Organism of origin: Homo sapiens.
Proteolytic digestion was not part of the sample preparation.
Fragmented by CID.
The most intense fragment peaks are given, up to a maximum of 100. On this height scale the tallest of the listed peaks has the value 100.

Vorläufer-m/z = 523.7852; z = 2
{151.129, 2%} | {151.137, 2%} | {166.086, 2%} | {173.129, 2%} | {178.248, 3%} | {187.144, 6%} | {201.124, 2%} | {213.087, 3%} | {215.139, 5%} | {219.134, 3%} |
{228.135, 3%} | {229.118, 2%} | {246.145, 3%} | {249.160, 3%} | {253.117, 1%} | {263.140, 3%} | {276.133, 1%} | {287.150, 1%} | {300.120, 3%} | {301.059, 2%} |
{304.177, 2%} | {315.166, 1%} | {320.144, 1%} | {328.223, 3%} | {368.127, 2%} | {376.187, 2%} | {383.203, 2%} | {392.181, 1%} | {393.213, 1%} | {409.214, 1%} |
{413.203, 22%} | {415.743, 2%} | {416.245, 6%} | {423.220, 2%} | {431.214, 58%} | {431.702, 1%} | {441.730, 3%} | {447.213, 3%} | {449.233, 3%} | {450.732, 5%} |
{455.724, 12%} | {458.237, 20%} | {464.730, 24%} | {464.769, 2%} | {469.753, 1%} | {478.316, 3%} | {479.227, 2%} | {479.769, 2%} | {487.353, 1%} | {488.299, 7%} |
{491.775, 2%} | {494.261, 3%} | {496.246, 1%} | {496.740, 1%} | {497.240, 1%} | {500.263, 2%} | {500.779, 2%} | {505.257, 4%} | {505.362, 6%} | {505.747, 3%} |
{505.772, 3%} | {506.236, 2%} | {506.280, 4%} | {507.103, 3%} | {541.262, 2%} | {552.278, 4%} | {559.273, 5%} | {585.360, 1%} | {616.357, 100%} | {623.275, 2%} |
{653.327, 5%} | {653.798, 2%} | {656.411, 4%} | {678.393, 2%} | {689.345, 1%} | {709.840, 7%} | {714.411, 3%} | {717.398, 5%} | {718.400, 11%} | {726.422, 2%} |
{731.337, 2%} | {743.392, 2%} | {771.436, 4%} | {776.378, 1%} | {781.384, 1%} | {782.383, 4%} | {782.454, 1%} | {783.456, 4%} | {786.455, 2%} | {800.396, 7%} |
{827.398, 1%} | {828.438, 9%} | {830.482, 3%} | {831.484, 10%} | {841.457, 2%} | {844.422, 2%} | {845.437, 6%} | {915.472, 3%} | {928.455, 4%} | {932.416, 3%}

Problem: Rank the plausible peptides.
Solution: FRLAQPDSL
Certainty: almost certain, 99%

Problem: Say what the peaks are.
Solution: 616.36 b5, 431.21 y4, 413.20 y4-18, 458.24 b8(2+), 828.44 b7, 488.30 b4, 559.27 y5, 915.47 b8, 449.23 b8-18(2+), 219.13 y2, 300.12 PDS internal, 213.09 PD internal, 201.12 y2-18, 541.26 y5-18, 304.18 b2, 743.39 y7, 287.15 b2-17

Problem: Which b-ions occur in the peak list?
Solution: b2, b4, b5, b7 and b8.

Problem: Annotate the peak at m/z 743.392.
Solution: The signal at m/z 743.392 is annotated y7: the last 7 residues (LAQPDSL), charge 1+.